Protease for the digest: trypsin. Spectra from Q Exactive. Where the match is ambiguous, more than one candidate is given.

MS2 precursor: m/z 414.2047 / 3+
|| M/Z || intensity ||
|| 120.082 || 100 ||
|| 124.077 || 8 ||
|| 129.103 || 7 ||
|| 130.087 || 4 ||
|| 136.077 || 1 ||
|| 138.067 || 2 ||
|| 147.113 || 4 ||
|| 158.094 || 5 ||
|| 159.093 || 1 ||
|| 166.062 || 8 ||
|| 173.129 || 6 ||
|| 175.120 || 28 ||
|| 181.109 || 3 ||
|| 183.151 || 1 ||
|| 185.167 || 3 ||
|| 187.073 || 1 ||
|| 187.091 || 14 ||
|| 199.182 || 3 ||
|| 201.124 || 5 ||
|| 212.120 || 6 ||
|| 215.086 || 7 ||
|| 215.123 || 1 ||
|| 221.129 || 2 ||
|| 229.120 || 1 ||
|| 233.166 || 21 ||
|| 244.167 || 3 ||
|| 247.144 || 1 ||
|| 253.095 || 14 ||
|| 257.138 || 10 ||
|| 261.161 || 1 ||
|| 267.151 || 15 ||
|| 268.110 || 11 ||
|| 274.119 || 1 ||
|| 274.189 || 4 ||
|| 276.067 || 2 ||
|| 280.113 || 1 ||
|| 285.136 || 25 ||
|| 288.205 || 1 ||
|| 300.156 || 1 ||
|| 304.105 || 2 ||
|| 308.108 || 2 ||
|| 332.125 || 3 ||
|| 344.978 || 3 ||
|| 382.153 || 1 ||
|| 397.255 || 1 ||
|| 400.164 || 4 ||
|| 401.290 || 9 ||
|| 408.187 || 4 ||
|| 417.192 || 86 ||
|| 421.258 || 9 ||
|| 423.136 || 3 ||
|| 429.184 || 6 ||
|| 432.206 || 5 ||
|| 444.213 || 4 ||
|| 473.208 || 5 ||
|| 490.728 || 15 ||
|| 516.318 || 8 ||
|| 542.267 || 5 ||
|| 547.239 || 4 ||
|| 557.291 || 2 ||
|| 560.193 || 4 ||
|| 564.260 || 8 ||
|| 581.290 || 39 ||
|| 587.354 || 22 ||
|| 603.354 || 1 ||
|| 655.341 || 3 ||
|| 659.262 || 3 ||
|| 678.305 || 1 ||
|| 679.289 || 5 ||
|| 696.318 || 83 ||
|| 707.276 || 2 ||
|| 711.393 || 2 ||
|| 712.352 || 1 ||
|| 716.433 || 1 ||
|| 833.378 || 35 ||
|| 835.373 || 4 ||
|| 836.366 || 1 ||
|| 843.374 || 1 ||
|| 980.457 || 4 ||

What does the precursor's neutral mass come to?
(m/z − 1.00728) × 3 = 1239.592 Da.

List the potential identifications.
LFFHDC[Carbamidomethyl]FVR - confident

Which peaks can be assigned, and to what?
120.082 immonium F, 417.192 y6(2+), 696.318 y5, 581.290 y4, 833.378 y6, 175.120 y1, 285.136 internal FH, 233.166 a2, 490.728 y7(2+), 253.095 internal HD, 421.258 y3, 564.260 y8(2+), 432.206 internal FFH, 158.094 y1-NH3, 679.289 y5-NH3, 274.189 y2, 408.187 y6-H2O(2+), 560.193 internal FHDC[Carbamidomethyl], 400.164 internal FHD, 423.136 internal DC[Carbamidomethyl]F, 276.067 internal DC[Carbamidomethyl], 308.108 internal C[Carbamidomethyl]F, 261.161 b2, 280.113 internal C[Carbamidomethyl]F-CO, 678.305 y5-H2O, 247.144 internal FV

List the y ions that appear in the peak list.
y1, y2, y3, y4, y5, y6, y7 and y8.

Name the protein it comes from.
Peroxidase 16 (PER16, Q96518), residues 62 to 70; number of other genes with the same peptide: 2.

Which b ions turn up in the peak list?
b2.

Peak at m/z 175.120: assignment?
The m/z 175.120 peak is y1, meaning the last residue (R), charge 1+.